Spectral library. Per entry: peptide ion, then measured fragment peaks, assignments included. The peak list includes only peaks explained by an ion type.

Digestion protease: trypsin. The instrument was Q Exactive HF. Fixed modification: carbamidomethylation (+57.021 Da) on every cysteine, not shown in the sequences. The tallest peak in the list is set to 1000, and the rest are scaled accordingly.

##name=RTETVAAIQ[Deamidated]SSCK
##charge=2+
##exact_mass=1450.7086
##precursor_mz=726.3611
# MZ	int	Ion
129.102	1000	y1-H2O
147.113	436	y1
717.356	257	precursor-H2O++
130.087	190	y1-NH3
307.142	185	y2
971.516	165	b9
729.387	158	b7
481.207	134	y4
842.474	128	b8
133.043	116	imm(C(cam))
394.172	108	y3
1145.579	100	b11
610.247	96	y5
102.055	79	imm(E)
658.343	60	b6
112.086	56	imm(R-NH3)
644.310	56	b12-H2O++
1305.602	51	b12
587.308	49	b5
Certainty: near certain, 99%

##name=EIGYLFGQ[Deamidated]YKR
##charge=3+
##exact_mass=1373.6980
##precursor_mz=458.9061
# MZ	int	Ion
120.080	1000	imm(F)
136.075	846	imm(Y)
175.119	680	y1
652.339	593	y5
799.406	484	y6
215.138	424	a2
400.206	261	y6++
102.055	142	a1
912.487	137	y7
466.276	127	y3
456.748	124	y7++
326.672	116	y5++
225.122	108	b2-H2O
158.092	108	y1-NH3
334.174	84	int. IGY
300.155	80	b3
595.318	78	y4
112.087	59	imm(R-NH3)
243.134	50	b2
Certainty: near certain, 99%